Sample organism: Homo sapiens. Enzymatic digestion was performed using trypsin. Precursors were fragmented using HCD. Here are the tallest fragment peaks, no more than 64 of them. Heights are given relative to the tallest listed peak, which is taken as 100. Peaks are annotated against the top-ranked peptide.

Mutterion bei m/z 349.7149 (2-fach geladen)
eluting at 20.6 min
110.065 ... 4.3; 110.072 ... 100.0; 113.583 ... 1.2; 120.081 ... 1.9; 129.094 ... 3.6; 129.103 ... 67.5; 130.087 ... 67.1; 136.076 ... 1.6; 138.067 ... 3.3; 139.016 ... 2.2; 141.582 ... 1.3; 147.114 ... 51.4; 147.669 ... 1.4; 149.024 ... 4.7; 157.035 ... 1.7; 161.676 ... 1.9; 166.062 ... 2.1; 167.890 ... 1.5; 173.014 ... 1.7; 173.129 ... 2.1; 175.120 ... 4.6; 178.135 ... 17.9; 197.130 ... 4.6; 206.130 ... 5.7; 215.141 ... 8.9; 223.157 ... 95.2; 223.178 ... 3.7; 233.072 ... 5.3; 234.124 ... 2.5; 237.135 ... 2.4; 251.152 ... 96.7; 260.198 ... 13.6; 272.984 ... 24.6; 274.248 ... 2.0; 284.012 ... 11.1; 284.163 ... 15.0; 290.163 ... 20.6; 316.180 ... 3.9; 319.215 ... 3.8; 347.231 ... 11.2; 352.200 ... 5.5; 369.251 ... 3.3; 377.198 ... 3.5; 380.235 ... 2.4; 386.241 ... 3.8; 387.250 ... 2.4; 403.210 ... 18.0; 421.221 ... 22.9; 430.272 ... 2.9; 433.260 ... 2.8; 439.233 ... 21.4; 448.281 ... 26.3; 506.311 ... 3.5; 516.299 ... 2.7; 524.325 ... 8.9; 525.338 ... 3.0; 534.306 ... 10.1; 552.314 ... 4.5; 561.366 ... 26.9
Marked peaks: 110.072 is immonium H; 129.103 is y1-H2O; 130.087 is y1-NH3; 147.114 is y1; 197.130 is int. IT-H2O; 215.141 is int. IT; 223.157 is a2; 251.152 is b2; 260.198 is y2; 347.231 is y3; 352.200 is b3; 421.221 is b4-H2O; 430.272 is y4-H2O; 439.233 is b4; 448.281 is y4; 524.325 is a5; 534.306 is b5-H2O; 552.314 is b5; 561.366 is y5
ID: HITSLK
How sure: 0.80
Competing matches: HLTSLK, probability 0.15
Neutral mass: 697.415 Da